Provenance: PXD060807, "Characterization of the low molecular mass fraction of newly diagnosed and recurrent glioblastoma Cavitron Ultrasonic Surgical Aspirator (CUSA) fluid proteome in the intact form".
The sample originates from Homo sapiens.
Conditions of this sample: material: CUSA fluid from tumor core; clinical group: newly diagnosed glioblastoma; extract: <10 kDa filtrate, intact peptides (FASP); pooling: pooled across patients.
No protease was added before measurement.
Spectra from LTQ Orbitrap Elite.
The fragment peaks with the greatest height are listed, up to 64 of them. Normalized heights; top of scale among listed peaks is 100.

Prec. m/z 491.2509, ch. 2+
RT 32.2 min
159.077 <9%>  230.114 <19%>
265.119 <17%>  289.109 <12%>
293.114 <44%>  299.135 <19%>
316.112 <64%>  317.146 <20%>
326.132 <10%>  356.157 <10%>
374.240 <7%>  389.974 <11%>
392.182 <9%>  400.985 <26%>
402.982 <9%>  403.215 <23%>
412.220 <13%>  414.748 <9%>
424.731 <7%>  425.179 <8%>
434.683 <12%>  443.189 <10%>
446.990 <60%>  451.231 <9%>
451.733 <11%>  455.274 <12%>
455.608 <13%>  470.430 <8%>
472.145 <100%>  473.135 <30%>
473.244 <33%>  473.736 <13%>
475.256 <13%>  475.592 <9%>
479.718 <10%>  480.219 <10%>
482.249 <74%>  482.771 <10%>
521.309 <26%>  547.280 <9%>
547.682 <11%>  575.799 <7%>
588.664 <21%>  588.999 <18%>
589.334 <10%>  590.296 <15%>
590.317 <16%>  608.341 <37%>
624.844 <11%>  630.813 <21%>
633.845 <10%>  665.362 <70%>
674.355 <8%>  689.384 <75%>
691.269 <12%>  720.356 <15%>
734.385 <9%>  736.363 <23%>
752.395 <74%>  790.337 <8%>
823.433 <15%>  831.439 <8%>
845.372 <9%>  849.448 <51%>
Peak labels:
- b2, 159.077
- b3, 230.114
- b4-H2O, 299.135
- b4, 317.146
- b5-H2O, 356.157
- y9-H2O(2+), 403.215
- y9(2+), 412.220
- precursor-H2O(2+), 482.249
- y6, 608.341
- y7, 665.362
- y8-H2O, 734.385
- y8, 752.395
- y9, 823.433
ID: ASASGGFGTKV
ID confidence: moderate, 70%
Alternatives: another sequence or form (very weak, 30%)
Precursor neutral mass: 980.487 Da